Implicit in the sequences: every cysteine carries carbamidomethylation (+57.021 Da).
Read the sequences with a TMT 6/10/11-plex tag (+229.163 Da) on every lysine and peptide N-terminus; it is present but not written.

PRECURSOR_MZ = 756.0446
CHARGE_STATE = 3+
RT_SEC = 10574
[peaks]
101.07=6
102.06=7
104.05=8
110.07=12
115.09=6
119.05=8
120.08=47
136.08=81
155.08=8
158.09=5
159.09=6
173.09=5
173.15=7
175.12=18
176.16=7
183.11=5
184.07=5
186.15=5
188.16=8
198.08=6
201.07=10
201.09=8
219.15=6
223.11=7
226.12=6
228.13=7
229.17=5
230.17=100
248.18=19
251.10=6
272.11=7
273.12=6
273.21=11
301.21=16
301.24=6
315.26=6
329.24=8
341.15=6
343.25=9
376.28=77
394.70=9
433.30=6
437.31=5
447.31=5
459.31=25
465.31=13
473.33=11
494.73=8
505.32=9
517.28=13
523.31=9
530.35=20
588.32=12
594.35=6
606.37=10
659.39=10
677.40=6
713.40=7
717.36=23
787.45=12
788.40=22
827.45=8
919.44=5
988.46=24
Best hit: ATGEEAMSYFVGAEAM(+15.99)K - firm, 99%
Mods: oxidation on M16
Chemical formula: C93[13C]8H158N20[15N]2O32S2
Mass error: +2.5 ppm
Explained intensity: 60%
Bond coverage: 8 of 16
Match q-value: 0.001
Observed mass: 2265.112 Da
Explained peaks:
ion	m/z
immonium E	102.06
immonium M	104.05
immonium F	120.08
immonium Y	136.08
internal-VGA	228.13
whole tag	230.17
a1	273.21
b1	301.21
y1	376.28
y2-CH4SO	459.31
y2	523.31
y3-CH4SO	530.35
b4	588.32
y3	594.35
y4-CH4SO	659.39
b5	717.36
y6-CH4SO	787.45
b6	788.40
b7	919.44
b8-H2O	988.46

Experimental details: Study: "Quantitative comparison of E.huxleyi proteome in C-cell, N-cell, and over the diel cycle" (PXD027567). The material is from Emiliania huxleyi. Digestion protease: trypsin. Tandem mass spectra were obtained on Q Exactive HF by means of HCD fragmentation.